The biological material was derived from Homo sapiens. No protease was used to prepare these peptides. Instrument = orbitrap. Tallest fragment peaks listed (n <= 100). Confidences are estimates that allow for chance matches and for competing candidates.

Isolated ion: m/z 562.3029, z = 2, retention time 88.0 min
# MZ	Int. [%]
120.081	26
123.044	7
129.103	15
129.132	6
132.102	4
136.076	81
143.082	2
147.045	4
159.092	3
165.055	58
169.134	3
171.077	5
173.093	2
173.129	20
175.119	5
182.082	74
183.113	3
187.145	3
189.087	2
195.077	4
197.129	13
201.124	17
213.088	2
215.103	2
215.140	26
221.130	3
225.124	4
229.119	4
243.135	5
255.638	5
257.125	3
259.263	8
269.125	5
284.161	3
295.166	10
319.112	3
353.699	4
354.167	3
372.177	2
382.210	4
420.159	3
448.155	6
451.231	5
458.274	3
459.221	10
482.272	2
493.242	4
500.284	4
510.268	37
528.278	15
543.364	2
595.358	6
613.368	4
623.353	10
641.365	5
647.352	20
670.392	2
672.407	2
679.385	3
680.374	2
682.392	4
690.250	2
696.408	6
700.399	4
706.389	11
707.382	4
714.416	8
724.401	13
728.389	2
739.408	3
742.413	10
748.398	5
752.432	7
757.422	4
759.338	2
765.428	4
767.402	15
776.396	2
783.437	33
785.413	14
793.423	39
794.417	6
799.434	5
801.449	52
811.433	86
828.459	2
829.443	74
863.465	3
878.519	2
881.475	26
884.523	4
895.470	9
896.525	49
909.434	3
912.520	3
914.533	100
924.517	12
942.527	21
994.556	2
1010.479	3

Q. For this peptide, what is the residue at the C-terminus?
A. Tyrosine (Y)

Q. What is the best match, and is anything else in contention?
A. ELERLTSLY
Estimated probability: 0.99

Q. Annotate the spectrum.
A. 182.082 = y1 +Y, 295.166 = y2 +L, 752.432 = y6, 881.475 = y7 +E, 994.556 = y8 +L, 243.135 = b2 +EL, 372.177 = b3 +E, 528.278 = b4 +R, 641.365 = b5 +L, 742.413 = b6 +T, 829.443 = b7 +S, 942.527 = b8 +L, 863.465 = y7-H2O, 225.124 = b2-H2O, 354.167 = b3-H2O, 510.268 = b4-H2O, 255.638 = b4-H2O++, 623.353 = b5-H2O, 724.401 = b6-H2O, 811.433 = b7-H2O, 924.517 = b8-H2O, 215.140 = a2, 500.284 = a4, 613.368 = a5, 714.416 = a6, 801.449 = a7, 914.533 = a8, 171.077 = internal-TS-H2O, 173.129 = internal-SL-CO, 183.113 = internal-SL-H2O, 189.087 = internal-TS, 201.124 = internal-SL, 458.274 = internal-RLTS, 136.076 = imm Y